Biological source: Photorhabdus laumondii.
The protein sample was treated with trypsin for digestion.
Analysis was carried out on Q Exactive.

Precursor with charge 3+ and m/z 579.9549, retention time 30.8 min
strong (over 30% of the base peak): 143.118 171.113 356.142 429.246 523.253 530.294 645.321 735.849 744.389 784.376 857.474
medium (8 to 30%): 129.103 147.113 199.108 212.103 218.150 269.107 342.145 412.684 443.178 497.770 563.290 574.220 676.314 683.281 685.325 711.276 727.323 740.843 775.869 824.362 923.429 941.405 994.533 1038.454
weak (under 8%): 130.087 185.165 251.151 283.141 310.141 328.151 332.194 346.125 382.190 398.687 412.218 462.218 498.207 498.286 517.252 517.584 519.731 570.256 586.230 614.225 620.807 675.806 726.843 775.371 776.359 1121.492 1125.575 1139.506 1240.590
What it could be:
1. AVPTEDMHLVDTPNAK	confident
Mods: none; Calculated monoisotopic mass: 1736.8403 Da; Explained intensity: 79%; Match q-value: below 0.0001; Protein: Proline--tRNA ligase (proS, Q7N8M7); Precursor neutral mass: 1736.843 Da
Labelled peaks: 129.103: y1-H2O+, 130.087: y1-NH3+, 143.118: a2+, 147.113: y1+, 171.113: b2+, 199.108: int. PT, 212.103: int. PN, 218.150: y2+, 251.151: int. HL, 269.107: int. MH, 283.141: int. PNA, 310.141: int. PTE-H2O, 328.151: int. PTE, 332.194: y3+, 346.125: int. TED, 382.190: int. MHL, 412.218: y4-NH3+, 429.246: y4+, 443.178: int. PTED, 497.770: y9++, 523.253: y14+++, 530.294: y5+, 563.290: y10++, 574.220: int. PTEDM, 620.807: y11++, 645.321: y6+, 676.314: y12-H2O++, 685.325: y12++, 711.276: int. PTEDMH, 726.843: y13-H2O++, 735.849: y13++, 744.389: y7+, 775.371: y14-H2O++, 775.869: y14-NH3++, 776.359: y14-NH3++ M+1, 784.376: y14++, 857.474: y8+, 994.533: y9+, 1125.575: y10+, 1240.590: y11+